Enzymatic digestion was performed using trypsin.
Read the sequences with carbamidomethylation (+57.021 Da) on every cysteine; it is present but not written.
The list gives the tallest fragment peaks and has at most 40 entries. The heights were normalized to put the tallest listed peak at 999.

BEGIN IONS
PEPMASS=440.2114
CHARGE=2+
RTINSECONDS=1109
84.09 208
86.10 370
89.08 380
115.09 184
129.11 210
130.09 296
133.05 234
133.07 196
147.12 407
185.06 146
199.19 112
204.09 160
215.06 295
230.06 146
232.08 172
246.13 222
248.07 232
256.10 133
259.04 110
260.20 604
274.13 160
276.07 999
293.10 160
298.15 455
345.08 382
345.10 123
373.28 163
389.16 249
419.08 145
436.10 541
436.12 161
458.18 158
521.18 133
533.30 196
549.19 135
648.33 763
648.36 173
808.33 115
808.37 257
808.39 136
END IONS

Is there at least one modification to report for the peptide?
None.

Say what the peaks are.
y2+ at 260.20, y3+ at 373.28, y4+ at 533.30, y5+ at 648.33, y6+ at 808.37, b2+ at 232.08, internal CDC at 436.10

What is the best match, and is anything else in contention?
ACDCILK
Probability: 99%
Competing matches: none

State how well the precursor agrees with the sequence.
+10.5 ppm, based on a calculated m/z of 440.2068.

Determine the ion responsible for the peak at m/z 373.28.
mz=373.28; ion=y3+; description=the last 3 residues (ILK), charge 1+

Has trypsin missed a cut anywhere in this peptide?
No site was missed.